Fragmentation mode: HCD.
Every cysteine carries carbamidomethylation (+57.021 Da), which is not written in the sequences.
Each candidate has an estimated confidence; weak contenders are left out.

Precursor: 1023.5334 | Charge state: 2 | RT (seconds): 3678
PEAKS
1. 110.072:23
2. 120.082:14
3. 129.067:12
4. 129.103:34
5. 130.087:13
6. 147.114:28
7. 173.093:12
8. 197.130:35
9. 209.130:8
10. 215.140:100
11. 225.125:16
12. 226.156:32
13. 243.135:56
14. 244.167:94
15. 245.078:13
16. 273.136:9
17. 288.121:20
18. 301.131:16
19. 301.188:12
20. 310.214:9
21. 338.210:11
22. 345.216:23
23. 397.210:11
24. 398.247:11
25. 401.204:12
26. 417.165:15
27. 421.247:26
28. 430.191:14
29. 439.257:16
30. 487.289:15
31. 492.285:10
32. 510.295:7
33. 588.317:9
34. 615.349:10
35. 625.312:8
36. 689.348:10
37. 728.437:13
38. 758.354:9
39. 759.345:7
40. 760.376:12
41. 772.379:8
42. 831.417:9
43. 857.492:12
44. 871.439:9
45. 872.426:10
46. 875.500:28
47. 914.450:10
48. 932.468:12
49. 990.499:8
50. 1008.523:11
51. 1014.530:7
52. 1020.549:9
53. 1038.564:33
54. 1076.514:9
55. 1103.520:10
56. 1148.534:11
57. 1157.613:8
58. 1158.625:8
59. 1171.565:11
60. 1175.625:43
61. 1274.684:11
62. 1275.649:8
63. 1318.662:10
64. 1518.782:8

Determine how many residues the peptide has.
The peptide has 18 residues.

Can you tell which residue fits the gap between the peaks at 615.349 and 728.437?
Difference 113.088, in line with leucine or isoleucine (L/I) (residue mass 113.084).

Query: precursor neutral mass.
2045.052 Da, which is the difference m/z − 1.00728 multiplied by 2.

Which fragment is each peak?
y1 147.114
y2 244.167
y3 345.216
y5 487.289
y6 615.349
y7 728.437
y8 875.500
y9 1038.564
y10 1175.625
y10^2+ 588.317
y11 1274.684
y13 1518.782
b2 243.135
b7 772.379
b8 871.439
b10 1171.565
y1-H2O 129.103
y1-NH3 130.087
y2-H2O 226.156
y4-H2O 398.247
y8-H2O 857.492
y9-H2O 1020.549
y10-H2O 1157.613
b2-H2O 225.125
b3-H2O 338.210
b4-H2O 439.257
b5-H2O 510.295
b6-H2O 625.312
b9-H2O 990.499
a2 215.140
prec-H2O^2+ 1014.530
int. TA 173.093
int. DE 245.078
int. HY-CO 273.136
int. TAD 288.121
int. HY 301.131
int. ITAD 401.204
int. TADE 417.165
H immonium 110.072
F immonium 120.082
y10-H2O isotope 1158.625

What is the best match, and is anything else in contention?
* EIITADEVHYFLQAATPK [firm]

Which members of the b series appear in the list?
b2, b7, b8 and b10.

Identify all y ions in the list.
y1, y2, y3, y5, y6, y7, y8, y9, y10, y11 and y13.

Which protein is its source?
Pleckstrin (PLEK, P08567), residues 316 to 333.

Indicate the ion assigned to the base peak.
Peak m/z 215.140 -> a2: the first 2 residues (EI), charge 1+, minus CO.